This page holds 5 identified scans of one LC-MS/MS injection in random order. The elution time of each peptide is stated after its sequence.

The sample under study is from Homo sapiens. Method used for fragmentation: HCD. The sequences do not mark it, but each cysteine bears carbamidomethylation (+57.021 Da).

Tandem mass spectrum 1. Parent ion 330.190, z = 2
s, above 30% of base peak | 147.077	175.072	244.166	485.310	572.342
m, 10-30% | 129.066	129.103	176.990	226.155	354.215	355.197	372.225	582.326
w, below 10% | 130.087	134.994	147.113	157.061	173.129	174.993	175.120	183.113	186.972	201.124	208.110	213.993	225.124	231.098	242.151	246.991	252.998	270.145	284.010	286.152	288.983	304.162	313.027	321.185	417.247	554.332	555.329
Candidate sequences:
* SSLQPK, 0.99
Peak annotations:
y2	244.166
y4	485.310
a2	147.077
y5	572.342
b2	175.072
y3-NH3	355.197
y2-H2O	226.155
y3-H2O	354.215
y1-H2O	129.103
y3	372.225
internal LQ	242.151
b3-H2O	270.145
y1	147.113
prec-H2O^2	321.185
internal SL-CO	173.129
y5-H2O	554.332
internal SL-H2O	183.113
internal SL	201.124
y1-NH3	130.087
b2-H2O	157.061
Eluted at 20.5 min

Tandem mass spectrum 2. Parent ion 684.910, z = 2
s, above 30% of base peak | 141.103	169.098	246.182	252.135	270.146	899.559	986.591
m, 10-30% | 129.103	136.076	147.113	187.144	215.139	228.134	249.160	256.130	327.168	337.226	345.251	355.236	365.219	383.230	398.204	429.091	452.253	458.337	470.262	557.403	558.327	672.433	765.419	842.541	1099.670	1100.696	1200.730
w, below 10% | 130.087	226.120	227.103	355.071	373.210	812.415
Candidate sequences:
* PATLSGGIDVLVVK, 0.99
Peak annotations:
y10	986.591
b3	270.146
y9	899.559
b2	169.098
b3-H2O	252.135
a2	141.103
y2	246.182
y12	1200.730
b4-H2O	365.219
b4	383.230
b5-H2O	452.253
y1	147.113
y11	1099.670
a4	355.236
b5	470.262
y5	557.403
internal TL-CO	187.144
y4	458.337
y8	842.541
y1-H2O	129.103
y3	345.251
y6	672.433
internal GGI	228.134
internal TL	215.139
internal ATLS	373.210
y1-NH3	130.087
b9	812.415
Eluted at 48.8 min

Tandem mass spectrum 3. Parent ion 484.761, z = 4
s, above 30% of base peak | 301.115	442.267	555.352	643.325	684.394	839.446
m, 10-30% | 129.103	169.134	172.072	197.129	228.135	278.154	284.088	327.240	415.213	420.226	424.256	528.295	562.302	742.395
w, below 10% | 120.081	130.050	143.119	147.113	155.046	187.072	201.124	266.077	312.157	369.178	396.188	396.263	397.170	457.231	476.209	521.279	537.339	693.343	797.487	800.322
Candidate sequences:
* KVVDIELNGEPVDLHMK, 0.99
Peak annotations:
y7	839.446
b6	684.394
b5	555.352
b4	442.267
internal NGE	301.115
y5	643.325
y7^2	420.226
internal NG	172.072
y1-H2O	129.103
y4	528.295
internal PV	197.129
internal PV-CO	169.134
internal LN	228.135
y2	278.154
y3	415.213
b3	327.240
internal PVDLH	562.302
y6	742.395
b4-H2O	424.256
internal PVD	312.157
internal PVDLHM	693.343
internal GE	187.072
b7	797.487
internal VDIE	457.231
y1	147.113
b5-H2O	537.339
Eluted at 42.8 min

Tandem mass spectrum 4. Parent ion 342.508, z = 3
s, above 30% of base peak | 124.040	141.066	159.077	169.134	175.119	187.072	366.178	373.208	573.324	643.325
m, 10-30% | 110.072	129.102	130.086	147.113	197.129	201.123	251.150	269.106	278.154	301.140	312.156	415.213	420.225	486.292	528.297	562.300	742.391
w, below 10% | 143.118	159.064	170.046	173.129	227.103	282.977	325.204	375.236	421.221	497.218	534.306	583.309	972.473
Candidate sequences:
* GEPVDLHMK, 0.99
Peak annotations:
a2	159.077
y5	643.325
b2	187.072
internal DLH	366.178
internal PVD	312.156
y6	742.391
y2	278.154
y1-H2O	129.102
imm(H)	110.072
y1	147.113
y3	415.213
y7^2	420.225
y4	528.297
internal PVDLH	562.300
y1-NH3	130.086
internal DLHM	497.218
Eluted at 29.2 min

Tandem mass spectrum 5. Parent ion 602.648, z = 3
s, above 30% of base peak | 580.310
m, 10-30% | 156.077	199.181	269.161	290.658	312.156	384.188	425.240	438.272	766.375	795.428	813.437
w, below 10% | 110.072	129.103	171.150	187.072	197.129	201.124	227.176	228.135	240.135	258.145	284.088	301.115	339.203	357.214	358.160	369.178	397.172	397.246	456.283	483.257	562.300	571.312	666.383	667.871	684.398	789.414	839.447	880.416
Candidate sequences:
* EKVVDIELNGEPVDLH, 0.99
Peak annotations:
y5	580.310
y2	269.161
y1	156.077
internal PVD	312.156
internal PVDL	425.240
y5^2	290.658
y7	766.375
b7	813.437
y3	384.188
b7-H2O	795.428
b4-H2O	438.272
b6-H2O	666.383
b2-H2O	240.135
y8	880.416
b4	456.283
y5-H2O	562.300
internal NGE	301.115
internal LN	228.135
internal PV	197.129
b6	684.398
b3	357.214
internal DIE	358.160
b3-H2O	339.203
y4	483.257
b2	258.145
b5	571.312
internal GE	187.072
imm(H)	110.072
Eluted at 43.2 min